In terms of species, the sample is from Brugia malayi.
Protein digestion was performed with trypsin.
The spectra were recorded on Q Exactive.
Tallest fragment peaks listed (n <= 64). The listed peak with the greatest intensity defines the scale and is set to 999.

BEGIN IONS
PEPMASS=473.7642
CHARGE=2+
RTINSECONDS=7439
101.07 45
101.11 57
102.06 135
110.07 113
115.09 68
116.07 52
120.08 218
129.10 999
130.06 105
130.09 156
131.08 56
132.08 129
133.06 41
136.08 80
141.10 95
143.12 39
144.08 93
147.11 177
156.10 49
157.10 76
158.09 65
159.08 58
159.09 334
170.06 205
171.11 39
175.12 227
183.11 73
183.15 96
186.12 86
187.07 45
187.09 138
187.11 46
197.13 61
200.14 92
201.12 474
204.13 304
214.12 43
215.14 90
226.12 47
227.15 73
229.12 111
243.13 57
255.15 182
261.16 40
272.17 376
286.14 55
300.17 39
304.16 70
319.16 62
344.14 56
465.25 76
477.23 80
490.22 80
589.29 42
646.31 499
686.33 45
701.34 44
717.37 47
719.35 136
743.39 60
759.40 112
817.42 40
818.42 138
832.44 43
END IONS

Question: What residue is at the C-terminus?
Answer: K, lysine.

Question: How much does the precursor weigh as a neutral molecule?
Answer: The value is 945.514 Da, the product of (m/z − 1.00728) and 2.

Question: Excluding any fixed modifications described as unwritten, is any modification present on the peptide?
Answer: No modification to report.

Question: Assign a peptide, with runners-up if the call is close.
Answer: KVEISADGK
Assignment confidence: secure, 99%
Other contenders: none found

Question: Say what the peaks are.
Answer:
147.11 y1
204.13 y2
319.16 y3
477.23 y5
719.35 y7
818.42 y8
743.39 b7
129.10 y1-H2O
130.09 y1-NH3
186.12 y2-H2O
187.11 y2-NH3
187.09 y4-NH3²⁺
701.34 y7-H2O
101.11 a1
465.25 precursor-NH3²⁺
102.06 imm E
Probably mixed in: WIGVGEER, charge 2, m/z 473.24; its peaks: y1 175.12, b2 300.17, y2 304.16, y4 490.22, y5 589.29, y6 646.31, y7 759.40